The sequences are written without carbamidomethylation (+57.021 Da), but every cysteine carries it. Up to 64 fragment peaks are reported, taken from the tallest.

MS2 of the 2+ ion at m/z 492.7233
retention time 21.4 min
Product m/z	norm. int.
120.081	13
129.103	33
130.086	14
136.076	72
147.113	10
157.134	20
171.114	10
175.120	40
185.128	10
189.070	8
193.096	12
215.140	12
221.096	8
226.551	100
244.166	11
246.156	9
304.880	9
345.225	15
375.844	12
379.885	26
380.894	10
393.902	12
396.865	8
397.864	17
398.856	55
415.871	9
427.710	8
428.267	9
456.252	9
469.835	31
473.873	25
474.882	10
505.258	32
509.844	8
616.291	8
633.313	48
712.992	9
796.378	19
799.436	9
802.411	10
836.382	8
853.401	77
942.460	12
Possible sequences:
* MGYQCAVR | 99%
Modifications: only the fixed ones
Elemental formula: C40H65N13O12S2
Error: +0.3 ppm
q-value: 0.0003
Neutral mass: 983.432 Da
What each peak is: {"853.401": "y7", "136.076": "Y immonium", "633.313": "y5", "175.120": "y1", "505.258": "y4", "796.378": "y6", "345.225": "y3", "836.382": "y7-NH3", "189.070": "b2", "616.291": "y5-NH3"}

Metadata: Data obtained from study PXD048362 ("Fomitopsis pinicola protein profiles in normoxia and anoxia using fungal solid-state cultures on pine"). Organism of origin: Fomitopsis pinicola. The peptides result from digestion with trypsin. Measurements were performed with Orbitrap Exploris 480 as the instrument.